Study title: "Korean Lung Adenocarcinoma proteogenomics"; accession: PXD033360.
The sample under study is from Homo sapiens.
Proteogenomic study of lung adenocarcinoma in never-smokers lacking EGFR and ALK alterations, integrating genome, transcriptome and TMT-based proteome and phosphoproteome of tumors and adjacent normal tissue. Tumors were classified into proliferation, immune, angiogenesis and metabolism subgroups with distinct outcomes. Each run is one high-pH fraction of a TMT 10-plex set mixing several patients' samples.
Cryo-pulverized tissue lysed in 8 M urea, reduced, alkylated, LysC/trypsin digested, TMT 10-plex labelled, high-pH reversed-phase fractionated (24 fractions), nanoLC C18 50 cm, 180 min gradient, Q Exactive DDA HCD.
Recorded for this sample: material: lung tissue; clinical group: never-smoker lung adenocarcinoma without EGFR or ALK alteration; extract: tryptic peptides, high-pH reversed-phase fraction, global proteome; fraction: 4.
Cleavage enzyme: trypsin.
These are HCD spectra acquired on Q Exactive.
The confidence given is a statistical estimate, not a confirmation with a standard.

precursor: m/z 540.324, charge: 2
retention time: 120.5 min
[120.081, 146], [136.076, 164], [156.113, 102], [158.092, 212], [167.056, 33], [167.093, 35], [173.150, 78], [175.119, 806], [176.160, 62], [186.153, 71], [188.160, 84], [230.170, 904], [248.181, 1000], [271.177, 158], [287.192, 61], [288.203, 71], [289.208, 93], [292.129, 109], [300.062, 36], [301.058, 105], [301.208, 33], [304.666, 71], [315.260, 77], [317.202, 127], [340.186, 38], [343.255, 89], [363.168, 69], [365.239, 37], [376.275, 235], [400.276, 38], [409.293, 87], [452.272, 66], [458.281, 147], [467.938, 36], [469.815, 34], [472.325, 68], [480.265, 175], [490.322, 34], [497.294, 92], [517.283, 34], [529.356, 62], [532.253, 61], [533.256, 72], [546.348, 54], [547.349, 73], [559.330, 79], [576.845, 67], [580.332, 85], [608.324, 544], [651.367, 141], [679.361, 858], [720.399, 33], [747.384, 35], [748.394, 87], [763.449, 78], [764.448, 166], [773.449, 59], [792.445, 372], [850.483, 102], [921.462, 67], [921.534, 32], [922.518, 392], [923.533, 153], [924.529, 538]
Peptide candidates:
#1 (+229.16)-SYGAALLR	very high
Mods: a TMT 6/10/11-plex tag on the N-terminus; Calculated mass: 1078.6338 Da; Bonds covered: 6 of 7; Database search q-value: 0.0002; Source protein: Armadillo repeat-containing protein 5 (ARMC5, Q96C12); Location: 586-593; Protein's organism: Homo sapiens
Peaks accounted for: Y immonium = 136.076; y1-NH3 = 158.092; y1 = 175.119; tag ion = 230.170; y2-NH3 = 271.177; y2 = 288.203; a1 = 289.208; YGA internal = 292.129; b1 = 317.202; YGAA internal = 363.168; a2 = 452.272; y4 = 472.325; b2 = 480.265; a4 = 580.332; b4 = 608.324; a5 = 651.367; b5 = 679.361; y7 = 763.449; a6 = 764.448; b6 = 792.445